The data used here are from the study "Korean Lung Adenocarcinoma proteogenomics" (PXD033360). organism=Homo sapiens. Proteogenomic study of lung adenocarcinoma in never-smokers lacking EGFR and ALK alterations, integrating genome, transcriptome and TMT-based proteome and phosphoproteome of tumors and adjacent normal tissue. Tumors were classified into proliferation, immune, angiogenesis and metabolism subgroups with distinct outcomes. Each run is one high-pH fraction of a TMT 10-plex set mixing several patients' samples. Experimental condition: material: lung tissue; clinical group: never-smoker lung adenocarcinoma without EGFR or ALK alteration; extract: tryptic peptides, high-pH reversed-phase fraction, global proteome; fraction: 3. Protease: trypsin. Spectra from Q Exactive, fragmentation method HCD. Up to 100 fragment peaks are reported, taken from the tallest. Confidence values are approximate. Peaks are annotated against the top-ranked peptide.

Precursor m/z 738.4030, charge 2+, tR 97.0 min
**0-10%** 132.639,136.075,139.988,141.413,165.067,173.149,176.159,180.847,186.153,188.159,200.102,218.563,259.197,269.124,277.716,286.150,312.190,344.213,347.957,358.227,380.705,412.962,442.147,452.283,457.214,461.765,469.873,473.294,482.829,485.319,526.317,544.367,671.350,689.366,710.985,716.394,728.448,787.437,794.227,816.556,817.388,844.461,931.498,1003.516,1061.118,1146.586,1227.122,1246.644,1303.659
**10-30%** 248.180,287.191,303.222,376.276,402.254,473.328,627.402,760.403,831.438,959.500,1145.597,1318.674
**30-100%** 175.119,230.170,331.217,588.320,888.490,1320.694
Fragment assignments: 175.119 -> y1 | 787.437 -> y7 | 888.490 -> y8 | 1003.516 -> y9 | 1145.597 -> y11 | 331.217 -> b1 | 402.254 -> b2 | 473.294 -> b3 | 588.320 -> b4 | 689.366 -> b5 | 760.403 -> b6 | 831.438 -> b7 | 959.500 -> b8 | 286.150 -> y2-NH3 | 671.350 -> b5-H2O | 303.222 -> a1 | 931.498 -> a8 | 200.102 -> internal AQ | 230.170 -> tag ion
Best hit: (+229.16)-TAADTAAQITQR
Match probability: 99%
Modified residues: a TMT 6/10/11-plex tag on the N-terminus | Mass error: -1.9 ppm | Matched intensity: 55% | Residues whose order the peaks leave open: I9-Q11